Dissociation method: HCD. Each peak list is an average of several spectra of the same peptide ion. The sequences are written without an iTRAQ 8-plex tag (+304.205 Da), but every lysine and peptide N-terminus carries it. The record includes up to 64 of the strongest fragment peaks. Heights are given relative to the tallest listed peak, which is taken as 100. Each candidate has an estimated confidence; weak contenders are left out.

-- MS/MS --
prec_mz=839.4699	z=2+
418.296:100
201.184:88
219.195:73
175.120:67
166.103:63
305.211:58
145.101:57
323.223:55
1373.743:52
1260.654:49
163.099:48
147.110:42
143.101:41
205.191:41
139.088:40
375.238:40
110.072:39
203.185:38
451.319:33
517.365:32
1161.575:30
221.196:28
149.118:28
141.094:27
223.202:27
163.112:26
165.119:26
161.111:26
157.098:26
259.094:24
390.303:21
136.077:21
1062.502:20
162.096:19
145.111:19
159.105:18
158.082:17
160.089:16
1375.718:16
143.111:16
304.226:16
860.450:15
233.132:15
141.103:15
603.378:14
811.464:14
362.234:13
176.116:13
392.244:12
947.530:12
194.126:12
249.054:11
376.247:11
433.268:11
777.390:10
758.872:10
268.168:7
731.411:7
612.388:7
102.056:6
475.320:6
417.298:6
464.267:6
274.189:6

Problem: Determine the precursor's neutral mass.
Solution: Subtract 1.00728 from the m/z and multiply the result by 2: 1676.925 Da.

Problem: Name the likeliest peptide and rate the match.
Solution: IVVSDEVAADTVR - confident

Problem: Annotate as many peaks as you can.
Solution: 418.30 b1; 175.12 y1; 305.21 intact tag; 1260.65 y12; 375.24 y3; 517.37 b2; 1161.58 y11; 390.30 a1; 1062.50 y10; 860.45 y8; 947.53 b6; 376.25 y3 isotope; 731.41 y7; 102.06 Imm-E; 274.19 y2